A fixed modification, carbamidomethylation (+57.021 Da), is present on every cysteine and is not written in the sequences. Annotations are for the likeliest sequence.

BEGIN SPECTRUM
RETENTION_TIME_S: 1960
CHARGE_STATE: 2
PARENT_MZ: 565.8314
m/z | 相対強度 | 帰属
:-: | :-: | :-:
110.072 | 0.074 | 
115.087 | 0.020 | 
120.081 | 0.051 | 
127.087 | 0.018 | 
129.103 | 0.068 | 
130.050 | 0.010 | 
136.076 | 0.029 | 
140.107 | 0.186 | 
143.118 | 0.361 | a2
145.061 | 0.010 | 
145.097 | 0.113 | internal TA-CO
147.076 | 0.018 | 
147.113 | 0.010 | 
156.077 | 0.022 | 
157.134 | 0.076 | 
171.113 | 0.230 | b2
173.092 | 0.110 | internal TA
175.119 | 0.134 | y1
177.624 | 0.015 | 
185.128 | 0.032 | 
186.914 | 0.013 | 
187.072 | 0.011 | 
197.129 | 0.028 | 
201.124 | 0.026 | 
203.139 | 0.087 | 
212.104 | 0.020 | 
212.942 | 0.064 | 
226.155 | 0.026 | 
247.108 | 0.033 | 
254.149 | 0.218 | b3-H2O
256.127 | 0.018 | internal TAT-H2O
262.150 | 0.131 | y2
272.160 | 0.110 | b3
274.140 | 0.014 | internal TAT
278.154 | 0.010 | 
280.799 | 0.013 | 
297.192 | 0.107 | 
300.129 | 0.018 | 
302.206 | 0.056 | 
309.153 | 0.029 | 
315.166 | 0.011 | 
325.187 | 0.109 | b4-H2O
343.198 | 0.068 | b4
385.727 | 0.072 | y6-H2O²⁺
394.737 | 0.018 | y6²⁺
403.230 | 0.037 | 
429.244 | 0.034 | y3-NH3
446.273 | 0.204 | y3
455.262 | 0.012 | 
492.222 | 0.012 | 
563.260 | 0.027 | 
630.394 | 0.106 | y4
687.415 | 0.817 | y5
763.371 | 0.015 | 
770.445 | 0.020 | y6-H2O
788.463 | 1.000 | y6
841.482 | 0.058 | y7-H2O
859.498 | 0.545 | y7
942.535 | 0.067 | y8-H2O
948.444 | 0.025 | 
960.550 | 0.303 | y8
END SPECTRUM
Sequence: GLTATGK(+56.03)K(+56.03)SR (fairly confident, 90%)
PTMs: propionylation on K7 and propionylation on K8
Chemical formula: C48H87N15O16
Calculated monoisotopic mass: 1129.6455 Da
Error: +2.4 ppm
Explained intensity: 79%
Bond coverage: 8 of 9
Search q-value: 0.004
Measured neutral mass: 1129.648 Da
Order taken from the database: G1-L2

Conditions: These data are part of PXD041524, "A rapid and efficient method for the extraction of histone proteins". Biological source: Saccharomyces cerevisiae. Proteins were cut into peptides with trypsin. Instrument for these spectra: Q Exactive HF.